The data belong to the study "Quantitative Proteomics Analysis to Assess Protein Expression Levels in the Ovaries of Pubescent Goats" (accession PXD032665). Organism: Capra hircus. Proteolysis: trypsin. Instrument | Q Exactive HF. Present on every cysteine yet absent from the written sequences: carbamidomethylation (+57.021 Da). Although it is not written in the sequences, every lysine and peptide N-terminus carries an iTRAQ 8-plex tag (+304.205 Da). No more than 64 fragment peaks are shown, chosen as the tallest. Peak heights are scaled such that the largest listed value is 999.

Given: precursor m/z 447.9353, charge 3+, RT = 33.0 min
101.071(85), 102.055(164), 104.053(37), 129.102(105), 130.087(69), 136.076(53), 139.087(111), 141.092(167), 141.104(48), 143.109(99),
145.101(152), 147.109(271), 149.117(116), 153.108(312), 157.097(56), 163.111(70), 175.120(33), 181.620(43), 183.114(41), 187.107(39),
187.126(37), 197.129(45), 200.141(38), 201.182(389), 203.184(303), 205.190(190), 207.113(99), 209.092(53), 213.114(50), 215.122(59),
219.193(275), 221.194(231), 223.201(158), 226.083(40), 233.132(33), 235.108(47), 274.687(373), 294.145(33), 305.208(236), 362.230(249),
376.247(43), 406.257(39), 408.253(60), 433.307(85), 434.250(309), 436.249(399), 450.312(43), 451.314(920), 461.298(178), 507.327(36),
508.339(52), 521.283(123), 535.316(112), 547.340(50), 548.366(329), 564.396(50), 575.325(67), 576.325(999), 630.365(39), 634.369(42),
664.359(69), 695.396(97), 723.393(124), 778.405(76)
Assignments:
451.314	y1
548.366	y2
274.687	y2(2+)
362.230	b1
461.298	b2
576.325	b3
723.393	b4
433.307	a2
695.396	a4
305.208	intact tag
First choice: GVDFAPK [0.98]
Modifications: only the fixed ones; Formula: C48[13C]14H100N14[15N]2O16; Monoisotopic mass: 1340.7914 Da; Explained intensity: 38%; Cleavages seen: 6 of 6; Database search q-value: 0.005; Protein's organism: Capra hircus; Order not shown by the fragments: none